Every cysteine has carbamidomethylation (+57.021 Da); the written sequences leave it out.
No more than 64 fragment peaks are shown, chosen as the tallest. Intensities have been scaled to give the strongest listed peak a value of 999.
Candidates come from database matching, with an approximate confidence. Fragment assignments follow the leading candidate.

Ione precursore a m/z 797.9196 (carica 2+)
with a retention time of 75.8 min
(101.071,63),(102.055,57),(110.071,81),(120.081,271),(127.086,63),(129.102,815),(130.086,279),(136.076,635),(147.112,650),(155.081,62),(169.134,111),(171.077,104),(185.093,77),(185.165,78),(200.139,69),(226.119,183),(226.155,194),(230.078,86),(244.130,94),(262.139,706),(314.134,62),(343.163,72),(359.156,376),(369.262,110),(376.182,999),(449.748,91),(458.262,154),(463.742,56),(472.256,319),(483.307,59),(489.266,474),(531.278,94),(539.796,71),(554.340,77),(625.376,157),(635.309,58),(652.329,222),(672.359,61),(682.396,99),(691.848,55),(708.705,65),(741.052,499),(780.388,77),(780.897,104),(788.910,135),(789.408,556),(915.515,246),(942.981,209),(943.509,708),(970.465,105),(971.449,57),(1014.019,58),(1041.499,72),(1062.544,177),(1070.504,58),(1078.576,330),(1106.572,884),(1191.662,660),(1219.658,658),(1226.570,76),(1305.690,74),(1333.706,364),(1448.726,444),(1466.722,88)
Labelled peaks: [(147.112, "y1 +K"), (262.139, "y2 +D"), (376.182, "y3 +N"), (489.266, "y4 +I"), (652.329, "y5 +Y"), (970.465, "y8 +GNF"), (1041.499, "y9 +A"), (1226.570, "y11 +NA"), (691.848, "y12++ +R"), (369.262, "b3 +VLR"), (483.307, "b4 +N"), (554.340, "b5 +A"), (625.376, "b6 +A"), (682.396, "b7 +G"), (943.509, "b9 +NF"), (472.256, "b9++"), (1106.572, "b10 +Y"), (1219.658, "b11 +I"), (1333.706, "b12 +N"), (1448.726, "b13 +D"), (129.102, "y1-H2O"), (130.086, "y1-NH3"), (244.130, "y2-H2O"), (359.156, "y3-NH3"), (635.309, "y5-NH3"), (463.742, "b9-NH3++"), (185.165, "a2"), (915.515, "a9"), (1078.576, "a10"), (1191.662, "a11"), (788.910, "precursor-H2O++"), (789.408, "precursor-NH3++"), (230.078, "internal ND"), (343.163, "internal IND"), (120.081, "imm(F)"), (136.076, "imm(Y)")]
Candidate: VLRNAAGNFYINDK [very high]
Mods: none
Elemental formula: C71H111N21O21
Precursor mass error: -1.1 ppm
From protein: Delta-1-pyrroline-5-carboxylate dehydrogenase, mitochondrial (ALDH4A1, P30038)
Position in protein: 496-509
Observed mass: 1593.825 Da

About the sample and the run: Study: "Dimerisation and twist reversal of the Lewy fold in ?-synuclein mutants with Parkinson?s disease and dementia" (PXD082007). The specimen is from Homo sapiens. Conditions of this sample: material: brain; extract: sarkosyl-insoluble fraction; method: label-free LC-MS/MS, Q Exactive Plus. The proteins had been digested by trypsin. Fragmentation mode: HCD.